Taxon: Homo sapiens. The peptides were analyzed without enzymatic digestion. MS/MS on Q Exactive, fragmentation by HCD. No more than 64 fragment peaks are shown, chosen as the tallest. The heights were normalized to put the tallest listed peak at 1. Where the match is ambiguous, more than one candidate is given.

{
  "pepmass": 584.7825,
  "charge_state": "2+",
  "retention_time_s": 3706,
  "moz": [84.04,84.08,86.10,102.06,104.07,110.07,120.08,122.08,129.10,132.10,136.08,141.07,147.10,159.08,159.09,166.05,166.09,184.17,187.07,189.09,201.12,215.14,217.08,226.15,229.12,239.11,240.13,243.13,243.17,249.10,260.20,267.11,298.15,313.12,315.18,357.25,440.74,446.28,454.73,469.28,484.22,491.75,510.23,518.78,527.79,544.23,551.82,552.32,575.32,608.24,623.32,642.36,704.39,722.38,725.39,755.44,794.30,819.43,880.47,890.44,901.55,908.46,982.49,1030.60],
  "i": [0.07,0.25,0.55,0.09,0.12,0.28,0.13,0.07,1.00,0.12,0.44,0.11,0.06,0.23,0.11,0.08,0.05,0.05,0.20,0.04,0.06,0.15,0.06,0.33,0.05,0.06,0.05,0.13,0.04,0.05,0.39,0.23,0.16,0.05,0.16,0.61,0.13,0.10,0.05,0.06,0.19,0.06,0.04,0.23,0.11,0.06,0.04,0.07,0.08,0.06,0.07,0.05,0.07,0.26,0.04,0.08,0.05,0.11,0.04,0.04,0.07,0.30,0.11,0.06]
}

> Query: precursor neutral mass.
1167.550 Da, found by subtracting 1.00728 from the m/z and multiplying the difference by 2.

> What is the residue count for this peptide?
It contains 10 residues.

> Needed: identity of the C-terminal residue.
Leucine or isoleucine [L/I].

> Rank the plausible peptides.
GEYDM(ox)TVPKL
Confidence in the match: high, 99%

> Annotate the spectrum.
84.04 [E-H2O immonium]; 84.08 [K-NH3 immonium]; 86.10 [L/I immonium]; 102.06 [E immonium]; 132.10 [y1]; 136.08 [Y immonium]; 159.08 [a2]; 187.07 [b2]; 243.17 [y2-NH3]; 260.20 [y2]; 357.25 [y3]; 491.75 [y8++]; 510.23 [b9-H2O++]; 704.39 [y6]; 794.30 [b7-H2O]; 819.43 [y7]; 982.49 [y8]
Likely also present: HEKDLVWKL (2+), giving 267.11 [b2]; 446.28 [y3]; 623.32 [b5]; 722.38 [b6]; 901.55 [y7]; 908.46 [b7]; 1030.60 [y8]